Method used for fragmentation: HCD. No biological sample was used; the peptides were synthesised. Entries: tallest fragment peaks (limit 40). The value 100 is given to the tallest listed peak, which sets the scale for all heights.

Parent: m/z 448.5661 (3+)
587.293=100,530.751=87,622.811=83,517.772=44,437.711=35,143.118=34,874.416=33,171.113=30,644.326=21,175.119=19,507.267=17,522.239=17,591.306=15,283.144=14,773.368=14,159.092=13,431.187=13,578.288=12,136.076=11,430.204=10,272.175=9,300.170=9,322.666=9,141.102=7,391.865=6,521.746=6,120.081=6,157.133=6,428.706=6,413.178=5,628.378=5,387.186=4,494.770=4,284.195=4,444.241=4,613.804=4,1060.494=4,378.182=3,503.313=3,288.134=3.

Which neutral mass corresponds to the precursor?
By the relation M = (m/z − 1.00728) × 3, M is 1342.676 Da.

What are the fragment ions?
175.119 is y1 +R, 507.267 is y4 +GQF, 644.326 is y5 +H, 322.666 is y5++, 773.368 is y6 +E, 387.186 is y6++, 874.416 is y7 +T, 437.711 is y7++, 1060.494 is y8 +W, 530.751 is y8++, 587.293 is y9++ +L, 391.865 is y9+++, 622.811 is y10++ +A, 171.113 is b2 +VA, 284.195 is b3 +L, 378.182 is y6-H2O++, 428.706 is y7-H2O++, 521.746 is y8-H2O++, 522.239 is y8-NH3++, 578.288 is y9-H2O++, 613.804 is y10-H2O++, 143.118 is a2, 272.175 is int(LW-CO), 288.134 is int(WT), 300.170 is int(LW), 120.081 is immonium F, 159.092 is immonium W

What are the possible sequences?
VALWTEHGQFR (99%)